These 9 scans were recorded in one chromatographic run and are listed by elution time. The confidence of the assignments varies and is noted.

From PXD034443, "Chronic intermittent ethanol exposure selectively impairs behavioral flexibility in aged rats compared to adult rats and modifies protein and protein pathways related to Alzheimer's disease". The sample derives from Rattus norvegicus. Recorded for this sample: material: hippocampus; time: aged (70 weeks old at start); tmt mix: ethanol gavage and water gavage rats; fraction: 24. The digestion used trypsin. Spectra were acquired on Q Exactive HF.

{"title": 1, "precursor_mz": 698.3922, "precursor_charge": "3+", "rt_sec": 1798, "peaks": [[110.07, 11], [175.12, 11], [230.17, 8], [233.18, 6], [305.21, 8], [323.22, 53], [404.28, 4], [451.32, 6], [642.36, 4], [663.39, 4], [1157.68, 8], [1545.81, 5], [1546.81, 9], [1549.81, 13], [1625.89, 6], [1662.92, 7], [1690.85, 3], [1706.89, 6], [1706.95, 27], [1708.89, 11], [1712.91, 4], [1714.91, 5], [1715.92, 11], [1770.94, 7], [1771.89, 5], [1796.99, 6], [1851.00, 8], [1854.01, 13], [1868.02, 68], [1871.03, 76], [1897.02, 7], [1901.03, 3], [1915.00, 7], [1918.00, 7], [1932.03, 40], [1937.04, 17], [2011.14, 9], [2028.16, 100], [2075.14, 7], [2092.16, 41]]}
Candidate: unassigned

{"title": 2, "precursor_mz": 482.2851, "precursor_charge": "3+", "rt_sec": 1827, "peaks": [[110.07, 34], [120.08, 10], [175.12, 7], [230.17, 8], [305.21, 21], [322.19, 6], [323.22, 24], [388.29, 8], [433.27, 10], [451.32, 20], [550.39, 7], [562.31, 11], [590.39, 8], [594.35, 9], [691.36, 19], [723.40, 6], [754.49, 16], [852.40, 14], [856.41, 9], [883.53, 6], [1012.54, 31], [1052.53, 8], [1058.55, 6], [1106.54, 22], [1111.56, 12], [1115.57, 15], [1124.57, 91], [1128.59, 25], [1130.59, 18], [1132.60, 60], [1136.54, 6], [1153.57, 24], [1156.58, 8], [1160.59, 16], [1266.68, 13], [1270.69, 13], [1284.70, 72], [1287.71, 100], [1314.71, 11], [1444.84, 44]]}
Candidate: (+304.21)-DAAERFK(+304.21) (unlikely, 30%)
Ions assigned: 120.08 imm(F), 305.21 cleaved tag, 451.32 y(1), 562.31 b(3), 691.36 b(4), 754.49 y(3), 883.53 y(4), 1444.84 p

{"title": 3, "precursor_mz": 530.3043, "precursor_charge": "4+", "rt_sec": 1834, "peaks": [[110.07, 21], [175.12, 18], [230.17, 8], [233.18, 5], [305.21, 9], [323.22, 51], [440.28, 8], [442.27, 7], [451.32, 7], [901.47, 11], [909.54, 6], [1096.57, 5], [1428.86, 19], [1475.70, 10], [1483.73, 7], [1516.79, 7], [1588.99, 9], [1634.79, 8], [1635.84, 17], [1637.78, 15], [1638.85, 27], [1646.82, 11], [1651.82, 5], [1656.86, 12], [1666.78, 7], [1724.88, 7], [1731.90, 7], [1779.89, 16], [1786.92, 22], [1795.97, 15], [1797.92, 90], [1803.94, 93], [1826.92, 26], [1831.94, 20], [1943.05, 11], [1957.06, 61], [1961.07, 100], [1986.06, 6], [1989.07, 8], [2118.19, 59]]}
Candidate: not identified

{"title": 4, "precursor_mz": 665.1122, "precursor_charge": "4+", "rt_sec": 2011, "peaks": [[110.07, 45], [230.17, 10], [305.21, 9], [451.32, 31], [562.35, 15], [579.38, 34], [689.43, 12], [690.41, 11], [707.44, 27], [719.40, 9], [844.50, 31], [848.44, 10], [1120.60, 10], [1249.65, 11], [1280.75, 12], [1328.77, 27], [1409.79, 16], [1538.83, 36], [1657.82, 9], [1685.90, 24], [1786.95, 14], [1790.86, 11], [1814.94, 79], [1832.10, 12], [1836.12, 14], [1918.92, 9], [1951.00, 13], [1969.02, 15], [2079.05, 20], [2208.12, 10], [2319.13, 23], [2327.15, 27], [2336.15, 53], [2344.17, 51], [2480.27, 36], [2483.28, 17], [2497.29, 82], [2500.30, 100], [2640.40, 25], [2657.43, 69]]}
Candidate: no peptide assigned

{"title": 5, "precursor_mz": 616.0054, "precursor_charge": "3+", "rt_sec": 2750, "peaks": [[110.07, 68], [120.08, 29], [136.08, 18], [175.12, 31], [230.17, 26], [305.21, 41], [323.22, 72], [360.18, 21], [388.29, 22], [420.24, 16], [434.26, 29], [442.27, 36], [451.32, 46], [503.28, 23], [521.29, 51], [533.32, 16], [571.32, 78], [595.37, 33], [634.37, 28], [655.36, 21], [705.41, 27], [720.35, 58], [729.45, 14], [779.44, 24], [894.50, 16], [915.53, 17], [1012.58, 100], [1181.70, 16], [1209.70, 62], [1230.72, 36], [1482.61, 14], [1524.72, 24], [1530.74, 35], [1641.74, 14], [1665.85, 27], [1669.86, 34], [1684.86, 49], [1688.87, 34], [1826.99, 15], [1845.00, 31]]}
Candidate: unassigned

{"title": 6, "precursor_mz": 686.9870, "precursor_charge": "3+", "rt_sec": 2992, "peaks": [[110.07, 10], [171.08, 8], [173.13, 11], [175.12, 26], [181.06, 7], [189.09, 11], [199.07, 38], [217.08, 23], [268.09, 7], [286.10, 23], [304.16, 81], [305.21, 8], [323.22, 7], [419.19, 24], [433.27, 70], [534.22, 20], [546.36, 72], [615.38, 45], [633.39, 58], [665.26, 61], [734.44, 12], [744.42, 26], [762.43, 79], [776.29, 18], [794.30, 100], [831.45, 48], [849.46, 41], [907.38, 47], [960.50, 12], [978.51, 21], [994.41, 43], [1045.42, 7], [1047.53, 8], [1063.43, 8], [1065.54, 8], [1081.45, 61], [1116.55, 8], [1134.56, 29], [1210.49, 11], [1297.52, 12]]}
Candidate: (+304.21)-QLSESESSLEMDDER (confident, 99%)
Backbone bonds with an ion: 14 of 14
Ions assigned: 175.12 y(1), 189.09 internal SE-CO, 199.07 internal SE-H2O, 217.08 internal SE, 304.16 y(2), 305.21 cleaved tag, 419.19 y(3), 433.27 b(1), 534.22 y(4), 546.36 b(2), 615.38 b(3)-H2O, 633.39 b(3), 665.26 y(5), 734.44 a(4), 744.42 b(4)-H2O, 762.43 b(4), 776.29 y(6)-H2O, 794.30 y(6), 831.45 b(5)-H2O, 849.46 b(5), 907.38 y(7), 960.50 b(6)-H2O, 978.51 b(6), 994.41 y(8), 1047.53 b(7)-H2O, 1063.43 y(9)-H2O, 1065.54 b(7), 1081.45 y(9), 1134.56 b(8)-H2O, 1210.49 y(10), 1297.52 y(11)

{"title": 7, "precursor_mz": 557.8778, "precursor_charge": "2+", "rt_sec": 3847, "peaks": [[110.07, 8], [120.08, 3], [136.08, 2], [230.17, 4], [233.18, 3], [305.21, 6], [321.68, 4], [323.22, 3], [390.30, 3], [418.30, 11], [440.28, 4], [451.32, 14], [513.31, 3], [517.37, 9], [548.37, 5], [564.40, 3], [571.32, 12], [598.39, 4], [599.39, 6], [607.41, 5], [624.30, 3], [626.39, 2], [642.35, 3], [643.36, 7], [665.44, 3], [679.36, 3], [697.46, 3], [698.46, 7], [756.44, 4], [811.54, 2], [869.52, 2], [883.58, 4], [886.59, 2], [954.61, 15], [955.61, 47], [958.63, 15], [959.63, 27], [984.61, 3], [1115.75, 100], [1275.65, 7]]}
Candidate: unknown

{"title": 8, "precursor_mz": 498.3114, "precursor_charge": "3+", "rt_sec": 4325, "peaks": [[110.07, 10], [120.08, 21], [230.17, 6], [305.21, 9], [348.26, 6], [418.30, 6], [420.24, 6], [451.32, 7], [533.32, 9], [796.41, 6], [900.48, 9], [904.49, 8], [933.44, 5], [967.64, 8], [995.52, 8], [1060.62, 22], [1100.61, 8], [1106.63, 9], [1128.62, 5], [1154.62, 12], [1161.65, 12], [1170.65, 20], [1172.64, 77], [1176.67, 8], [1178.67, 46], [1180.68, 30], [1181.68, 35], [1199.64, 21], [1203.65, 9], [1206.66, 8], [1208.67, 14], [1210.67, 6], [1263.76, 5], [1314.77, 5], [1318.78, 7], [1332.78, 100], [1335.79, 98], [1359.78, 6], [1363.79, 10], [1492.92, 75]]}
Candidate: unidentified

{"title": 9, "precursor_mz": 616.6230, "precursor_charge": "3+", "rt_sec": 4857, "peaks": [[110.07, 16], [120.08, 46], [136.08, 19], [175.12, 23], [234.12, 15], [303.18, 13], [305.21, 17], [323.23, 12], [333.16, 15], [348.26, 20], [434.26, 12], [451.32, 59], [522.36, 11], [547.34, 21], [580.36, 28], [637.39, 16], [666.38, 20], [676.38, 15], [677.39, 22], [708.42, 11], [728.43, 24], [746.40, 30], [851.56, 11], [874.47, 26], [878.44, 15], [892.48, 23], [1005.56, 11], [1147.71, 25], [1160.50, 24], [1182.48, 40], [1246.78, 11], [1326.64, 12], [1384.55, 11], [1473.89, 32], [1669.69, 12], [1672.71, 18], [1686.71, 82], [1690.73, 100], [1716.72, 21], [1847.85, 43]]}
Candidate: not identified